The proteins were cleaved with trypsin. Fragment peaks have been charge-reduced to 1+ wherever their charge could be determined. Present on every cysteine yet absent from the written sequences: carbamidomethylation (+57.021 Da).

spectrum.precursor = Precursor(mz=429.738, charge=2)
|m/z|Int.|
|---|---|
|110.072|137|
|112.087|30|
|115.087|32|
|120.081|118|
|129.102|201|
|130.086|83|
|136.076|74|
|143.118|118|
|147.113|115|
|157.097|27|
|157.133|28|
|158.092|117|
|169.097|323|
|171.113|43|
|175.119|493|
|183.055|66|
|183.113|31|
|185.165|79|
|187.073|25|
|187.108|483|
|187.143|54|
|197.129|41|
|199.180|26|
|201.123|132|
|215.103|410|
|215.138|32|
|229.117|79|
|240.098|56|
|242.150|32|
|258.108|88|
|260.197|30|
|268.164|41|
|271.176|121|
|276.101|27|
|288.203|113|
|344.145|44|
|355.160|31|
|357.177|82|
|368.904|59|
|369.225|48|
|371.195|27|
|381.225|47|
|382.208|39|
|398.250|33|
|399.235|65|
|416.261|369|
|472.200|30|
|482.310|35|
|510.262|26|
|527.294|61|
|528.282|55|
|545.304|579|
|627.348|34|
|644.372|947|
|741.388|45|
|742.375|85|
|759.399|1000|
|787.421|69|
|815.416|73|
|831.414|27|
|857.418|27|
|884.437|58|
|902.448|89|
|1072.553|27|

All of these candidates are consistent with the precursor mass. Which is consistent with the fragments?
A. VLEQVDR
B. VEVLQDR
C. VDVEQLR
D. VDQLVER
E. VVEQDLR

VDVEQLR, listed as C. Ion types: b and y; matched: 2 for A, 3 for B, 7 for C, 4 for D and 3 for E.

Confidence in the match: 0.99
Labelled peaks:
mz,ion
175.119,y_1
288.203,y_2
416.261,y_3
545.304,y_4
644.372,y_5
759.399,y_6
215.103,b_2
158.092,y_1-17
271.176,y_2-17
398.250,y_3-18
399.235,y_3-17
527.294,y_4-18
528.282,y_4-17
627.348,y_5-17
741.388,y_6-18
742.375,y_6-17
371.195,y_6-18^2
187.108,a_2
201.123,internal VE-28
229.117,internal VE
240.098,internal EQ-18
242.150,internal QL
258.108,internal EQ
344.145,internal DVE
357.177,internal VEQ
472.200,internal DVEQ
112.087,imm(R-17)